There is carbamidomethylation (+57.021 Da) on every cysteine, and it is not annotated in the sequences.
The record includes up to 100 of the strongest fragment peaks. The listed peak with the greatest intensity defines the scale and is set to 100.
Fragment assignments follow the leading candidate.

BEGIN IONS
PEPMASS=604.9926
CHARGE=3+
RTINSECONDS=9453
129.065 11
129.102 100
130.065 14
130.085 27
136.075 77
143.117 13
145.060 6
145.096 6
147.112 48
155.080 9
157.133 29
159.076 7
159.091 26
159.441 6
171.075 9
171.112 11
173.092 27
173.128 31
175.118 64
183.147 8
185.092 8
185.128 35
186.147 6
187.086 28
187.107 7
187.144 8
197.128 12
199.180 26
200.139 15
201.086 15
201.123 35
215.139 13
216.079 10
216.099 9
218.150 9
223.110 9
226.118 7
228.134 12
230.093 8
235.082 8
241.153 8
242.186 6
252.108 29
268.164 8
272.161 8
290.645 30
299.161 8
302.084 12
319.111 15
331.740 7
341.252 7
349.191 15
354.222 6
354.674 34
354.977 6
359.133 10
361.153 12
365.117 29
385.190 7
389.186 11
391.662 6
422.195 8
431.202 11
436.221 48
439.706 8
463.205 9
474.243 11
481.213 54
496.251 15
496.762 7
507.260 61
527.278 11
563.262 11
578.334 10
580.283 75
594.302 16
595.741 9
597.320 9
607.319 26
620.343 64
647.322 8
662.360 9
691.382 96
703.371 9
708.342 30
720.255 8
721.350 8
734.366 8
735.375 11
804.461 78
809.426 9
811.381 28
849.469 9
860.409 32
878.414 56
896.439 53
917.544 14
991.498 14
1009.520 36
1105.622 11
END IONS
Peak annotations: y(1) at 147.11, y(2) at 218.15, y(3) at 349.19, y(4) at 436.22, y(5) at 507.26, y(6) at 620.34, y(7) at 691.38, y(8) at 804.46, y(9) at 917.54, y(11) at 1105.62, b(2) at 252.11, b(4) at 481.21, b(5) at 580.28, b(5)(2+) at 290.65, b(6) at 708.34, b(6)(2+) at 354.67, b(9) at 1009.52, b(11)(2+) at 597.32, y(1)-18 at 129.10, y(1)-17 at 130.09, y(2)-18 at 200.14, y(2)-17 at 201.12, b(2)-17 at 235.08, b(4)-18 at 463.21, b(5)-17 at 563.26, b(7)-18(2+) at 389.19, b(8)-18 at 878.41, b(8)-18(2+) at 439.71, b(9)-18 at 991.50, b(9)-18(2+) at 496.25, int LA-28 at 157.13, int AS at 159.08, int LA at 185.13, int TL-28 at 187.14, int TL-18 at 197.13, int TL at 215.14, int QS at 216.10, int QV at 228.13, int LAS at 272.16, int ASMA at 361.15
Best match: NHTQVQSTLLALASMAK (confidence 99%)
Theoretical neutral mass: 1811.9564 Da
Precursor mass error: -0.2 ppm
Matched intensity: 58%
Cleavages seen: 13 of 16
Organism: Homo sapiens
Residues whose order the peaks leave open: N1-H2, T3-Q4, S7-T8

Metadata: The sample comes from Homo sapiens. Sample conditions: material: saphenous vein tissue; clinical group: normal saphenous vein; extract: 4 M guanidine hydrochloride extract. Precursors were fragmented using HCD.